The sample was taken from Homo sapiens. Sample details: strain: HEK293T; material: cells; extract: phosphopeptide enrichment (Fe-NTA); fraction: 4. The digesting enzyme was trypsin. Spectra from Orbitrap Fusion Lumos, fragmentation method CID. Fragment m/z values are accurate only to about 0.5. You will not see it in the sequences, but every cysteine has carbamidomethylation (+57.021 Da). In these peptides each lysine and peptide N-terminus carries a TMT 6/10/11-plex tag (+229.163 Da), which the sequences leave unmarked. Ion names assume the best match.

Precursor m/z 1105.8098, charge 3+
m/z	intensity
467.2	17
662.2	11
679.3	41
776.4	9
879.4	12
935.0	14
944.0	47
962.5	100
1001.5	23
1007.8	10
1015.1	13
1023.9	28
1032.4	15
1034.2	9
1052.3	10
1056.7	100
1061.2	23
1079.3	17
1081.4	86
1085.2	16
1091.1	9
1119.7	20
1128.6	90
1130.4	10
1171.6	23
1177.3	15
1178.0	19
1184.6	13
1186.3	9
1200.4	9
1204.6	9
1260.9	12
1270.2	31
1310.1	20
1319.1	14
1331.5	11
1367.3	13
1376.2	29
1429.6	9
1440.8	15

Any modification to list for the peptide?
Reportable modification: yes; phosphorylation on S10.

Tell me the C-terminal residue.
Arginine, written R.

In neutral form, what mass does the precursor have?
The m/z less the proton mass (1.00728), all multiplied by 3, is 3314.408 Da.

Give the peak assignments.
962.5 b7
1056.7 y8
1128.6 y17-H3PO4++
1081.4 b16-H3PO4++
944.0 y13++
679.3 y5
1270.2 b19-H3PO4++
1376.2 b21-H3PO4++
1001.5 y14++ or b8-H2O
1171.6 y9
1310.1 b19-H2O++
1178.0 y17++
467.2 y3
1085.2 y15++
1440.8 b22-H3PO4++
935.0 y13-H2O++
1331.5 b11-H3PO4
776.4 b5
1429.6 b11
1186.3 y18-H3PO4++

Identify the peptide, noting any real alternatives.
DTSENADGQS(+79.97)DENKDDYTIPDEYR (firm, 98%)

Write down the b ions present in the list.
b5, b7 and b11.

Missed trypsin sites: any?
1 altogether: after K14.

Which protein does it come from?
Matrin-3 (MATR3, P43243), residues 757 to 780.